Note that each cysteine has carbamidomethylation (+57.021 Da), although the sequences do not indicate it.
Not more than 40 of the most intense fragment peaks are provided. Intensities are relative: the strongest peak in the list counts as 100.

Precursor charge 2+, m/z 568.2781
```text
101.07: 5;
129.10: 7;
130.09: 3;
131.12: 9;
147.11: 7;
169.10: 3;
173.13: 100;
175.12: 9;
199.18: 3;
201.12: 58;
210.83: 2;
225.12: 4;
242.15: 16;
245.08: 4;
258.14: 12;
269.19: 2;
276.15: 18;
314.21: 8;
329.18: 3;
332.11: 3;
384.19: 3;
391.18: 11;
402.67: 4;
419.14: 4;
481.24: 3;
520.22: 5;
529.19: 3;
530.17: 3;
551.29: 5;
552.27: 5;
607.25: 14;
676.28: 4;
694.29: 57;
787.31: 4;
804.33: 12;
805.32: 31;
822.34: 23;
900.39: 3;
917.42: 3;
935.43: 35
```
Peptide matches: {"SLLQSSEDEK": "high, 99%"}
Mods: none
Calculated monoisotopic mass: 1134.5404 Da
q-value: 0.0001
Protein: Major antigen-like (LOC116302485, A0A6P8ILG1)
Order taken from the database: S1-L2
Ion assignments: 101.07 immonium Q | 129.10 y_1-H2O | 130.09 y_1-NH3 | 147.11 y_1 | 173.13 a_2 | 201.12 b_2 | 242.15 internal-LQ | 245.08 internal-ED | 258.14 y_2-H2O | 276.15 y_2 | 314.21 b_3 | 329.18 internal-LQS | 332.11 internal-SED | 391.18 y_3 | 402.67 y_7-H2O++ | 419.14 internal-SSED | 520.22 y_4 | 607.25 y_5 | 694.29 y_6 | 804.33 y_7-H2O | 805.32 y_7-NH3 | 822.34 y_7 | 917.42 y_8-H2O | 935.43 y_8

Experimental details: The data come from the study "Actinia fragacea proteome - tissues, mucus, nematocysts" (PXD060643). Sample species: Actinia fragacea. Cleavage enzyme: trypsin. Run on Q Exactive HF.